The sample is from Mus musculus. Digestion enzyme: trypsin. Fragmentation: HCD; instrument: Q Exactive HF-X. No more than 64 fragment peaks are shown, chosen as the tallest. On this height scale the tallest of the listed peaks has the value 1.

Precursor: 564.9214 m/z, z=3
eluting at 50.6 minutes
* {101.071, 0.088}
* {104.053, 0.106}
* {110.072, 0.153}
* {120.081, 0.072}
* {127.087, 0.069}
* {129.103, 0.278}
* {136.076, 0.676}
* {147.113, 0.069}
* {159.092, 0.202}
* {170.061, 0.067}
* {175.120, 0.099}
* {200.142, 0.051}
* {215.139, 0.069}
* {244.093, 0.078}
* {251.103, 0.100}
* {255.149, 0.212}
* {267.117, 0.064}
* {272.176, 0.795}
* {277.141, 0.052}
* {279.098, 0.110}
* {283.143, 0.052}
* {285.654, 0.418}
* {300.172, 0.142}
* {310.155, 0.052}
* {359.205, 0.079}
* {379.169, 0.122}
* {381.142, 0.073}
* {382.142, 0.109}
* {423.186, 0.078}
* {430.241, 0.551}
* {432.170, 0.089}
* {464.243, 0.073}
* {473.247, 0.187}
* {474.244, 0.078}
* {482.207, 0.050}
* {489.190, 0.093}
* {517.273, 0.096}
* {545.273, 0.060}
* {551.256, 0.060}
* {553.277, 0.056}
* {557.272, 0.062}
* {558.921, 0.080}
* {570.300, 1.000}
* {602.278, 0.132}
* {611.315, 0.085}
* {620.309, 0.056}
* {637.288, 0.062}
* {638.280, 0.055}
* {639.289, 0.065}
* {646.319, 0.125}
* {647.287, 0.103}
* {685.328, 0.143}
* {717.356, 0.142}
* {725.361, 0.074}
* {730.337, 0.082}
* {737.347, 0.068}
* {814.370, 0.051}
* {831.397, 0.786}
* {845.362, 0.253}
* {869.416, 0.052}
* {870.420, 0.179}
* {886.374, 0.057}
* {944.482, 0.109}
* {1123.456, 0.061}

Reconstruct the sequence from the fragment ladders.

The precursor at m/z 564.9214, charge 3+, has a neutral mass of 1691.742 Da.

The y series goes from the C-terminus, and its starting value is water plus a proton (19.018):
y1 175.120: +156.102 = R
y2 272.176: +97.056 = P
y3 359.205: +87.029 = S
y4 473.247: +114.042 = N
y5 570.300: +97.053 = P
y6 685.328: +115.028 = D
From the end of the y ladder to the whole peptide (MH+): 1007.42 = a gap, left open

The b ladder begins at 1.007 (a proton) and is read from the N-terminus:
b? 432.170: +431.163 = a gap, left open
b? 489.190: +57.020 = G
b? 602.278: +113.088 = L/I
b? 730.337: +128.059 = Q
b? 845.362: +115.025 = D
b? 1123.456: +278.094 = a gap that could be D + Y, or F + M, or M + M(+15.99)

The complement of y 685.328 lies 163.07 from b 845.362: Y

From these steps alone: [431.163]GLQDYDPNSPR. Mass does not tell L from I, so L stands for either.

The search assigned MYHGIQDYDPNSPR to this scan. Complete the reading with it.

Gap 431.163 -> MYH (431.163)
Its calculated mass is 1691.736 Da, and the precursor gives 1691.742.

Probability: 99%
What each peak is: 175.120 [y1], 272.176 [y2], 359.205 [y3], 473.247 [y4], 570.300 [y5], 285.654 [y5^2], 685.328 [y6], 432.170 [b3], 489.190 [b4], 602.278 [b5], 730.337 [b6], 845.362 [b7], 423.186 [b7^2], 1123.456 [b9], 255.149 [y2-17], 553.277 [y5-17], 277.141 [y5-17^2], 267.117 [a2], 558.921 [precursor-18^3], 244.093 [QD internal], 251.103 [DY-28 internal], 279.098 [DY internal], 101.071 [Imm-Q], 104.053 [Imm-M], 110.072 [Imm-H], 136.076 [Imm-Y]
Probably mixed in: WINATDPSAR, charge 2, m/z 565.78; its peaks: 300.172 [b2], 430.241 [y4], 545.273 [y5], 646.319 [y6], 717.356 [y7], 831.397 [y8], 944.482 [y9]